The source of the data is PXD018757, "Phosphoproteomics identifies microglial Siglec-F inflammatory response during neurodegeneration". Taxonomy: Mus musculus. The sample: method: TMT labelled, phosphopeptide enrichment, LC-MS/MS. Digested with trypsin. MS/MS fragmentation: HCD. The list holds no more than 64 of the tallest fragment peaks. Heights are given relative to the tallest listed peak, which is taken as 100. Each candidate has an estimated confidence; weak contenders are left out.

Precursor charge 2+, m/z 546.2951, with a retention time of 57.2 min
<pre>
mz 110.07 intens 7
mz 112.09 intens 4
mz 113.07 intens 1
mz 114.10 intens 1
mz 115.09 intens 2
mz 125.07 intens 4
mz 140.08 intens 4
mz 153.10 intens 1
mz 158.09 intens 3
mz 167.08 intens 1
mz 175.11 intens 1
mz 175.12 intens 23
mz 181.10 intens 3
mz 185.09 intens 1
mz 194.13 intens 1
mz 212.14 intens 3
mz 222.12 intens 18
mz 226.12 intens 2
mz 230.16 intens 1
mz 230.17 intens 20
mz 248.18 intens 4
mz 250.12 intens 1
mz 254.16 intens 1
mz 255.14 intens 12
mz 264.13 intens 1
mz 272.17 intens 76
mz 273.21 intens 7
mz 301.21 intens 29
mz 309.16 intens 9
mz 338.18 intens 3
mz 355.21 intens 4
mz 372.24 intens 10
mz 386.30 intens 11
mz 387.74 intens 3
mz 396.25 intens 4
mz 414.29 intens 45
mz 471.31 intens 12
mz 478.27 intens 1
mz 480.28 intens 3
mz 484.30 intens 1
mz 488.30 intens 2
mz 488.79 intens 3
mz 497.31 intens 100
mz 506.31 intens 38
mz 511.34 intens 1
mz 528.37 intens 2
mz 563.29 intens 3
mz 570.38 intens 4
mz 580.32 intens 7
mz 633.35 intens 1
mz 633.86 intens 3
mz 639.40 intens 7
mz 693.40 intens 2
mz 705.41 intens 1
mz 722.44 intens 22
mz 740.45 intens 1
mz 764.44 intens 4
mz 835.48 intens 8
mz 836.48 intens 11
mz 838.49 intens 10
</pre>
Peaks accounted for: 175.12 [y1]; 272.17 [y2]; 301.21 [b1]; 414.29 [b2]; 511.34 [b3]; 639.40 [b4]; 158.09 [y1-NH3]; 254.16 [y2-H2O]; 255.14 [y2-NH3]; 355.21 [y3-H3PO4]; 580.32 [y5-H3PO4]; 693.40 [y6-H3PO4]; 722.44 [b5-H3PO4]; 273.21 [a1]; 386.30 [a2]; 497.31 [parent-H3PO4²⁺]; 226.12 [int PQ]; 112.09 [Imm-R-NH3]; 230.17 [whole tag]
Rank 1: [+229.1629]-ALPQT[+79.9663]PR
Match confidence: confident
Formula: C42[13C]4H80N12[15N]O15P | Bond coverage: 6 of 6 | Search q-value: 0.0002 | Species: Mus musculus | Neutral mass: 1090.576 Da | Stretches of unproven order: none